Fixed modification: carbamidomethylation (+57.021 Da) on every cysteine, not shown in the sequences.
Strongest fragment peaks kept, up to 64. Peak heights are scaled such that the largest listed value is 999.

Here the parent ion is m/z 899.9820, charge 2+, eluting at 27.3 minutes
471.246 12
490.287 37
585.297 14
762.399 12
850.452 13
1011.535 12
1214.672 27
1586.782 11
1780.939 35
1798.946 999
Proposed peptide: VIEENPDDKVAVTELK
How sure: probable
Not ruled out: none found
Calculated monoisotopic mass: 1797.9360 Da
Mass error: +7.5 ppm
Intensity explained: 95%
Residues the ladder does not order: P6-V12, T13-K16
Matched peaks: 471.246 -> b4; 490.287 -> y4; 585.297 -> b5; 850.452 -> y15²⁺; 1214.672 -> y11; 1586.782 -> y14; 1798.946 -> prec

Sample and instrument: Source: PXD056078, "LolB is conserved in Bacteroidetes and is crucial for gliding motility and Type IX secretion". In terms of species, the sample is from Flavobacterium johnsoniae. The digest was prepared with trypsin. Analysis was carried out on timsTOF Pro.